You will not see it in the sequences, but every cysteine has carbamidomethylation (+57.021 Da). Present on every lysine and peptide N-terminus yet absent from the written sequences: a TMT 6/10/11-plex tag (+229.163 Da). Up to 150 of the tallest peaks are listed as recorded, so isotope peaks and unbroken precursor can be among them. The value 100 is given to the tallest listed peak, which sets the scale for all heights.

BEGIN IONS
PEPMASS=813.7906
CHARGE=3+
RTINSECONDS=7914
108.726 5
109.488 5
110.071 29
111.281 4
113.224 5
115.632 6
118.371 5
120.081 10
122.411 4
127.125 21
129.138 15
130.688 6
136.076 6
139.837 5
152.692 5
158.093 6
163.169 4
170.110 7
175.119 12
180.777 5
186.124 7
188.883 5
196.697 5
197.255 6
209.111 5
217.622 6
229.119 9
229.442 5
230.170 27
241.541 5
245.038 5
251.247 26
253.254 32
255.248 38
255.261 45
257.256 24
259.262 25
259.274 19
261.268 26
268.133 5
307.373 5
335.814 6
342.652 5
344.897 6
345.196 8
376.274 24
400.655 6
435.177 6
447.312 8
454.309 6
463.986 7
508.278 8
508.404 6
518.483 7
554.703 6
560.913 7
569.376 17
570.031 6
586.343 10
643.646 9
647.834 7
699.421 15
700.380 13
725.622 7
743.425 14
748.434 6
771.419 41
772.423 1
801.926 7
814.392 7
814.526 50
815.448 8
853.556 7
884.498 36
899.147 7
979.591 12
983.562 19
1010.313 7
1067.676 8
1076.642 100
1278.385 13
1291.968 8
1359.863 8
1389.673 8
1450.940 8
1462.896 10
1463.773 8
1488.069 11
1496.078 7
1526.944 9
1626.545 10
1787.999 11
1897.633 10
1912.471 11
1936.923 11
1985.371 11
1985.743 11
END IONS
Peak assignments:
y1 +R: 175.119
y5: 569.376
y9: 979.591
y10 +P: 1076.642
b1 +D: 345.196
b3 +LQ: 586.343
b4 +N: 700.380
b5 +A: 771.419
b6 +I: 884.498
b7 +V: 983.562
y1-NH3: 158.093
y4-H2O: 454.309
a5: 743.425
internal PPALE: 508.278
immonium H: 110.071
tag ion: 230.170
reporter ion: 127.125
reporter ion: 129.138
b5 M+1: 772.423
Assignment: DLQNAIVHQDPPALEPAIIR
Confidence: near certain
Chemical formula: C106[13C]4H180N29[15N]O32
Matched intensity: 33%
Cleavages seen: 10 of 19
Protein match: Dystonin (MGAL_10B005240, A0A8B6H9N8)
Residues: 3972-3991
Measured neutral mass: 2438.350 Da

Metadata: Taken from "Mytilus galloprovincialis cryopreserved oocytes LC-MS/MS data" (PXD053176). Sampled organism(s): Mytilus galloprovincialis. Sample conditions: material: oocytes; multiplexed conditions: seawater control, DMSO 1.5 M, ethylene glycol 1.5 M, each cryoprotectant with flash freezing or monitored slow freezing; fraction: 3. Enzyme: trypsin. The instrument was LTQ Orbitrap Elite.